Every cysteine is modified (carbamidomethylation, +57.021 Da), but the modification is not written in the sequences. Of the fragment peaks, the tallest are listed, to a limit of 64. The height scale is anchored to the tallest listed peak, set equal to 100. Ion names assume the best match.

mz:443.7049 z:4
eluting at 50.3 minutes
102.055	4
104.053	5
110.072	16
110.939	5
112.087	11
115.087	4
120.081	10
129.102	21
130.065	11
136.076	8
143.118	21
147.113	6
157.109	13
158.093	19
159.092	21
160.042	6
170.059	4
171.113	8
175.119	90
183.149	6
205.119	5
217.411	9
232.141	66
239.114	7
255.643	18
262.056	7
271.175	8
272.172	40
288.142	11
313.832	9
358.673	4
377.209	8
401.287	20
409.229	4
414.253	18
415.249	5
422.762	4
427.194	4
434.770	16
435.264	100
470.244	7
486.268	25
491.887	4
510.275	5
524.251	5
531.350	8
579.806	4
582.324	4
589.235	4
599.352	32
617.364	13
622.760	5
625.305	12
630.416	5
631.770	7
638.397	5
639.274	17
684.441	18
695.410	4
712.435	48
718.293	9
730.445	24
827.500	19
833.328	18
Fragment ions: y1 = 175.119, y2 = 272.172, y3 = 409.229, y3 2+ = 205.119, y4 = 510.275, y4 2+ = 255.643, y5 = 625.305, y6 2+ = 377.209, y7 2+ = 470.244, y7 3+ = 313.832, b5 = 718.293, b6 = 833.328, b9 2+ = 631.770, y1-H2O = 157.109, y1-NH3 = 158.093, b9-H2O 2+ = 622.760, immonium E = 102.055, immonium M = 104.053, immonium H = 110.072, immonium R-NH3 = 112.087, immonium W = 159.092
Top candidate: MREWDDWKDTHPR, high
PTMs: none | Elemental formula: C77H110N24O23S | Calculated mass: 1770.7896 Da | Precursor mass error: +0.5 ppm | Backbone bonds with an ion: 8 of 12

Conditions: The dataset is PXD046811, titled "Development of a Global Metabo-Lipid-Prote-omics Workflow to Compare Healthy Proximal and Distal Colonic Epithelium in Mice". Source organism: Mus musculus. Sample details: genotype: wild type; health: healthy. The proteins were cleaved with trypsin. Measured on Q Exactive HF-X (HCD).